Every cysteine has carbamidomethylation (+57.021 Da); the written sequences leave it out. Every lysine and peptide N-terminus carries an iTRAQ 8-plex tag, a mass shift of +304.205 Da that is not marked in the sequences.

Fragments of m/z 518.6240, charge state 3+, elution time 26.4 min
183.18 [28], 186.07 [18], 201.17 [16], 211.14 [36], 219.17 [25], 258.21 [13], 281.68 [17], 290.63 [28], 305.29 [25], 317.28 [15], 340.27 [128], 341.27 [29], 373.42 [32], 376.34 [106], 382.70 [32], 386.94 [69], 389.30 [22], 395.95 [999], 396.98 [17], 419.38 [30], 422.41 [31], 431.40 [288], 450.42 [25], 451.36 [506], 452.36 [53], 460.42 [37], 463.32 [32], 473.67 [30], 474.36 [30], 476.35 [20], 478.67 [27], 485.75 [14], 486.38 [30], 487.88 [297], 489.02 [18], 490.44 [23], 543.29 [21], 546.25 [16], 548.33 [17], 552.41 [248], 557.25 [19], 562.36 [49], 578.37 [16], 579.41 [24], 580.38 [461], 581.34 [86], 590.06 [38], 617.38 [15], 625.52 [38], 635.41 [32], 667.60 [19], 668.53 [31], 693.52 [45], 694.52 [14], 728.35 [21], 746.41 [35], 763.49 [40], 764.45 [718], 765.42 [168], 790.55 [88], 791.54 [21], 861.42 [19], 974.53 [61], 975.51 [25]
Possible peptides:
1. ASN(deam)GEPLEK (prob. 0.99)
Modified residues: deamidation on N3 | Elemental formula: C53[13C]14H112N16[15N]2O23 | Monoisotopic mass: 1552.8558 Da | Explained intensity: 81% | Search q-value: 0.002
Peak identities:
183.18 [28] (?), 186.07 [18] (?), 201.17 [16] (?), 211.14 [36] (?), 219.17 [25] (?), 258.21 [13] (?), 281.68 [17] (?), 290.63 [28] (?), 305.29 [25] (?), 317.28 [15] (?), 340.27 [128] (?), 341.27 [29] (?), 373.42 [32] (?), 376.34 [106] (b1), 382.70 [32] (b5^2), 386.94 [69] (?), 389.30 [22] (?), 395.95 [999] (y4^2), 396.98 [17] (?), 419.38 [30] (?), 422.41 [31] (?), 431.40 [288] (b6^2), 450.42 [25] (?), 451.36 [506] (y1), 452.36 [53] (y1 iso1), 460.42 [37] (y5^2), 463.32 [32] (b2), 473.67 [30] (?), 474.36 [30] (?), 476.35 [20] (?), 478.67 [27] (?), 485.75 [14] (?), 486.38 [30] (?), 487.88 [297] (b7^2), 489.02 [18] (?), 490.44 [23] (?), 543.29 [21] (b8-H2O^2), 546.25 [16] (?), 548.33 [17] (?), 552.41 [248] (b8^2), 557.25 [19] (?), 562.36 [49] (y2-H2O), 578.37 [16] (b3), 579.41 [24] (?), 580.38 [461] (y2), 581.34 [86] (y2 iso1), 590.06 [38] (y8^2), 617.38 [15] (?), 625.52 [38] (?), 635.41 [32] (b4), 667.60 [19] (?), 668.53 [31] (?), 693.52 [45] (y3), 694.52 [14] (y3 iso1), 728.35 [21] (?), 746.41 [35] (b5-H2O), 763.49 [40] (?), 764.45 [718] (b5), 765.42 [168] (b5 iso1), 790.55 [88] (y4), 791.54 [21] (y4 iso1), 861.42 [19] (b6), 974.53 [61] (b7), 975.51 [25] (b7 iso1)

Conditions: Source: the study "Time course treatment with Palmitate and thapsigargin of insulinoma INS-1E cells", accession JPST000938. The sample was sourced from Rattus rattus. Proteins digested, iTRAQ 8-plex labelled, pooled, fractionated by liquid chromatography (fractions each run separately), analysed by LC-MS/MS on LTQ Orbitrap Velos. Sample conditions: material: INS-1E insulinoma cells; strain: INS-1E. Digestion was done with trypsin. Instrument = LTQ Orbitrap Velos; fragmentation = CID. MS2 resolution: low (0.5 m/z tolerance).